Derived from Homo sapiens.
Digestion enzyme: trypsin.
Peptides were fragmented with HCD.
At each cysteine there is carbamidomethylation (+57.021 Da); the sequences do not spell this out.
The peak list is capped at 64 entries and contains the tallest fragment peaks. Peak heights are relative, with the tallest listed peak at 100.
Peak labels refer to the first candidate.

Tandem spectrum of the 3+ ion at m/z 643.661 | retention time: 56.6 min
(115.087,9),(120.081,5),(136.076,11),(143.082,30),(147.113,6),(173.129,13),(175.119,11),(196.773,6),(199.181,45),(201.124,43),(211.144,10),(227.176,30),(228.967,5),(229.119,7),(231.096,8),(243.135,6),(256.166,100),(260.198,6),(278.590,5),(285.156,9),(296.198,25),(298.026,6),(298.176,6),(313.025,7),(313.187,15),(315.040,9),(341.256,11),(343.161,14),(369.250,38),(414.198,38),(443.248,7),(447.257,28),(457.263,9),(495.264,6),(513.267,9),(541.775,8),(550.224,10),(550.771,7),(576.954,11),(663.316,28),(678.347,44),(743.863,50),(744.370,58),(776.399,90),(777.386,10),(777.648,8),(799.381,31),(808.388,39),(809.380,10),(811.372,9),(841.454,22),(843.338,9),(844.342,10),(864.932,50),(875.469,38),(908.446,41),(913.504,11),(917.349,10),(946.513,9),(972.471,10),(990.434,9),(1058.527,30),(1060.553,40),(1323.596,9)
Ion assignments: 744.370 y13(2+) M+1, 864.932 y15(2+), 743.863 y13(2+), 678.347 y12(2+), 201.124 b2, 908.446 y16(2+), 808.388 y14(2+), 799.381 y14-H2O(2+), 296.198 b3-H2O, 841.454 y7, 173.129 a2, 576.954 y15(3+), 443.248 b4, 260.198 y2, 147.113 y1
Candidates:
1. ISIEMNGTLEDQ[+0.9840]LSHLK [65%]
2. ISIEMN[+0.9840]GTLEDQLSHLK [30%]
The fragments leave the site open.
Protein: Alpha-actinin-4 (ACTN4, O43707)
Taxon: Homo sapiens